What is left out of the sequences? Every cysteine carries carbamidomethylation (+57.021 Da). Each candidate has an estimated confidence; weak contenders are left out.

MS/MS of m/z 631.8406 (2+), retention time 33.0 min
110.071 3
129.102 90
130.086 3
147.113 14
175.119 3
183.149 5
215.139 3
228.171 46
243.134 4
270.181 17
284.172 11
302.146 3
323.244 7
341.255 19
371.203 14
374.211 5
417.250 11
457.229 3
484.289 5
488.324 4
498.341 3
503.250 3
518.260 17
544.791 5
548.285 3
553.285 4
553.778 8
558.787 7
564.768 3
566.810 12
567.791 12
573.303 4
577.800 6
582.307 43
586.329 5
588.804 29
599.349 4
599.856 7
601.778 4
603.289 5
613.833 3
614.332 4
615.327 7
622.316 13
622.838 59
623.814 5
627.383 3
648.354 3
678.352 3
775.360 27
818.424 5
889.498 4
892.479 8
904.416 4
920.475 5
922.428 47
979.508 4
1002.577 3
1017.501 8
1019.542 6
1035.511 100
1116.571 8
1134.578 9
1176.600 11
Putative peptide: VKLFCMLSHK (very strong, 99%)
PTMs: only the fixed ones
Monoisotopic mass: 1261.6675 Da
Precursor mass error: -0.7 ppm
Explained intensity: 70%
Backbone bonds with an ion: 9 of 9
Residues the ladder does not order: none
Peak annotations: {"imm H": 110.071, "y1-H2O": 129.102, "y1-NH3": 130.086, "y1": 147.113, "b2": 228.171, "y2": 284.172, "b3-H2O": 323.244, "b3": 341.255, "y3": 371.203, "y4": 484.289, "b4": 488.324, "y8^2": 518.260, "b9^2": 558.787, "y9-H2O^2": 573.303, "y9^2": 582.307, "y5": 615.327, "precursor-H2O^2": 622.838, "b5": 648.354, "y6": 775.360, "b7": 892.479, "y7-H2O": 904.416, "y7": 922.428, "b8": 979.508, "y8-H2O": 1017.501, "y8": 1035.511, "b9": 1116.571}

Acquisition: Fragmentation mode: HCD. No biological sample was used; the peptides were synthesised.